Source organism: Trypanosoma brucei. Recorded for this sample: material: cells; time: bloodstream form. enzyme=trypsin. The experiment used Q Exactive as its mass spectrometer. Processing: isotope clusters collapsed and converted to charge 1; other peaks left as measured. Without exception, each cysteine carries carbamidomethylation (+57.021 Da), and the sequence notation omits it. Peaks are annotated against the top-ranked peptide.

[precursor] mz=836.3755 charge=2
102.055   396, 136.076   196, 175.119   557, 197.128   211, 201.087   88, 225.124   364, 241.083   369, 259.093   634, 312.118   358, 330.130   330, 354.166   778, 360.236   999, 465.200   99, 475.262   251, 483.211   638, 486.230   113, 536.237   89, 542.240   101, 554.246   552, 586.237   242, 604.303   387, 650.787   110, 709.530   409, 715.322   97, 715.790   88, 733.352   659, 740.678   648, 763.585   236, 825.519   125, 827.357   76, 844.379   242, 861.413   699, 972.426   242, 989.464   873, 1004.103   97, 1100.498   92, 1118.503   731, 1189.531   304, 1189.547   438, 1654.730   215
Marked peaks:
* 102.055 = imm E
* 175.119 = y1
* 197.128 = a2
* 201.087 = EA internal
* 225.124 = b2
* 241.083 = EE-H2O internal
* 259.093 = EE internal
* 312.118 = EEA-H2O internal
* 330.130 = EEA internal
* 354.166 = b3
* 360.236 = y3
* 465.200 = b4-H2O
* 475.262 = y4
* 483.211 = b4
* 486.230 = y8-H2O^2+
* 536.237 = b5-H2O
* 554.246 = b5
* 604.303 = y5
* 650.787 = y11-H2O^2+
* 715.322 = y12-H2O^2+
* 733.352 = y6
* 844.379 = y7-NH3
* 861.413 = y7
* 989.464 = y8
* 1100.498 = y9-H2O
* 1118.503 = y9
* 1189.547 = y10
Proposed sequence: (pyro)-QLEEAEQQEEDGKR (confident, 99%)
Elemental formula: C67H106N20O30 | Calculated monoisotopic mass: 1670.7384 Da | Precursor error: -1.2 ppm | Matched intensity: 79% | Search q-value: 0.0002 | Observed mass: 1670.736 Da